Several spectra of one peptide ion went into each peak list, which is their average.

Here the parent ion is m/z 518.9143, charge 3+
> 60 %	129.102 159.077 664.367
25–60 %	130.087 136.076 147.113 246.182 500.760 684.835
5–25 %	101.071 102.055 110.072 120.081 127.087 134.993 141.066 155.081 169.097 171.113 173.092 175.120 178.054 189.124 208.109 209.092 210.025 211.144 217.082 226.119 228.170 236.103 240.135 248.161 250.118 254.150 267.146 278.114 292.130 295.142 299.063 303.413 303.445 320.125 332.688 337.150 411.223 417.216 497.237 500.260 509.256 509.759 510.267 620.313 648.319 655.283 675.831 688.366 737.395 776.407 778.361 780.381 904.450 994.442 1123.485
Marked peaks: immonium E 102.055; y1-H2O 129.102; y1-NH3 130.087; immonium Y 136.076; y1 147.113; a2 159.077; y4-NH3^2 208.109; y2-H2O 228.170; y2 246.182; y11^2 620.313; y6 648.319; b12^2 655.283; y12-H2O^2 675.831; y12^2 684.835; y7 776.407; b9 994.442; b10 1123.485
Proposed sequence: DAEGDKYKSEADVK
Posterior probability: 0.99
Elemental formula: C65H103N17O27; Calculated mass: 1553.7209 Da; Explained intensity: 45%; Bond coverage: 8 of 13; Residues whose order the peaks leave open: D1-A2, G4-Y7, A11-D12

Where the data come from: The sample comes from Escherichia coli. Precursor fragmentation: HCD.